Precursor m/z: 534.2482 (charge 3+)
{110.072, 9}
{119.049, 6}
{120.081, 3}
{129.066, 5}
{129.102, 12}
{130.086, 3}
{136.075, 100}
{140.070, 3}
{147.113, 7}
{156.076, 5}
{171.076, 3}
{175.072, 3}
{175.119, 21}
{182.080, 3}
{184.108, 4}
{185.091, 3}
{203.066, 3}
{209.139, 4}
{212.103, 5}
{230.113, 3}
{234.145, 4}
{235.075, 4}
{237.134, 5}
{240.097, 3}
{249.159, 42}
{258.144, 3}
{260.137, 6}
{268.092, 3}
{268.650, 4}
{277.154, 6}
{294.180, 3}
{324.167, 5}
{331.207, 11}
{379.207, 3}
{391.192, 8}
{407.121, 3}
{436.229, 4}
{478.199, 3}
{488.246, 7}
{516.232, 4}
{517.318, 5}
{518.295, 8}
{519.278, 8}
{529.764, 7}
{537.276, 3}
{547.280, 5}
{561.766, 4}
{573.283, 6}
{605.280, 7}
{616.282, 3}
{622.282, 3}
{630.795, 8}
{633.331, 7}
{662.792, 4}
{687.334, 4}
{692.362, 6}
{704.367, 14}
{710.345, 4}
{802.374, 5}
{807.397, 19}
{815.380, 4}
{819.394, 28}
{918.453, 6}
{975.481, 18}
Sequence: YLDSM[Oxidation]GVDANKTDR 0.99
Formula: C65H105N19O26S
Matched intensity: 61%
Cleavages seen: 10 of 13
Observed mass: 1599.723 Da
Identified fragments: 136.075 = imm Y, 175.072 = int(DS-CO), 175.119 = y1, 203.066 = int(DS), 235.075 = int(SM[Oxidation]), 249.159 = a2, 277.154 = b2, 391.192 = y3, 407.121 = int(DSM[Oxidation]G), 488.246 = y9++, 529.764 = y10-CH4SO++, 561.766 = y10++, 573.283 = y11-CH4SO++, 605.280 = y11++, 630.795 = y12-CH4SO++, 633.331 = y5, 662.792 = y12++, 687.334 = y6-NH3, 704.367 = y6, 802.374 = y7-NH3, 819.394 = y7, 918.453 = y8, 975.481 = y9

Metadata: The peptides come from proteins digested with trypsin. Instrument: Q Exactive; fragmentation: HCD.